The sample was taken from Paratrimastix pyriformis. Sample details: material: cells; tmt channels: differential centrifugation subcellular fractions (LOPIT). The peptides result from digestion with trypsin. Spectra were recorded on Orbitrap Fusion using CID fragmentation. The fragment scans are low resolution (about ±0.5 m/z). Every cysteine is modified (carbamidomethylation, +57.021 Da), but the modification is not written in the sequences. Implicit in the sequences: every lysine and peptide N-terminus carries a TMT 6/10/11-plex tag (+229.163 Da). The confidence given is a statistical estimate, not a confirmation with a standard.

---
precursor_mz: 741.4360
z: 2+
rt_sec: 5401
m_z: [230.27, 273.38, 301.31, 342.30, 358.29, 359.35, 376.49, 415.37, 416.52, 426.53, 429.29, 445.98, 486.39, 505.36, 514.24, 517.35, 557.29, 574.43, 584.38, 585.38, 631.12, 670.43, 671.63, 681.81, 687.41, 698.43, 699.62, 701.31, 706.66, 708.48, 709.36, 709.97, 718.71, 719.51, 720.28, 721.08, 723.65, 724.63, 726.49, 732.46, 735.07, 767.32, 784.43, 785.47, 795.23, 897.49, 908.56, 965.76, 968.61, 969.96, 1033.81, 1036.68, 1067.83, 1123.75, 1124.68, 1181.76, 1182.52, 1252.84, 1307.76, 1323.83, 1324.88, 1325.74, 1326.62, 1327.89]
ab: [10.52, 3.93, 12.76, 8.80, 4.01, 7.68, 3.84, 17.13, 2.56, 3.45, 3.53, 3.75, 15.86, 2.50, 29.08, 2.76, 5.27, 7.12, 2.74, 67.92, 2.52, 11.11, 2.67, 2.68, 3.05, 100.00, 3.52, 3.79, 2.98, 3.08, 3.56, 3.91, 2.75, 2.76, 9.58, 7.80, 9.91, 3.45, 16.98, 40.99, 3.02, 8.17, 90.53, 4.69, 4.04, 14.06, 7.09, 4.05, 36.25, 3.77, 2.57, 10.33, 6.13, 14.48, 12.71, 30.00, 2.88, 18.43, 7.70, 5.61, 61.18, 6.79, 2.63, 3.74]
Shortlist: {"AGGVAIPLGASPSR": "99%"}
Modifications: only the fixed ones | Molecular formula: C62[13C]4H113N18[15N]O19 | Calculated monoisotopic mass: 1480.8565 Da | Precursor mass error: +0.7 ppm | Bonds covered: 12 of 13 | Protein match: Uncharacterized protein (PAPYR_4075, A0ABQ8UR23) | Position in protein: 523-536
Annotated peaks:
mz,ion
359.35,y3
517.35,y5
574.43,y6
687.41,y7
784.43,y8
897.49,y9
968.61,y10
1124.68,y12
1181.76,y13
301.31,b1
358.29,b2
415.37,b3
514.24,b4
585.38,b5
698.43,b6
908.56,b8
965.76,b9
1036.68,b10
1123.75,b11
1307.76,b13
342.30,y3-NH3
429.29,y4-NH3
273.38,a1
486.39,a4
670.43,y7-NH3 or a6
732.46,p-H2O²⁺
416.52,b3 isotope
699.62,b6 isotope
785.47,y8 isotope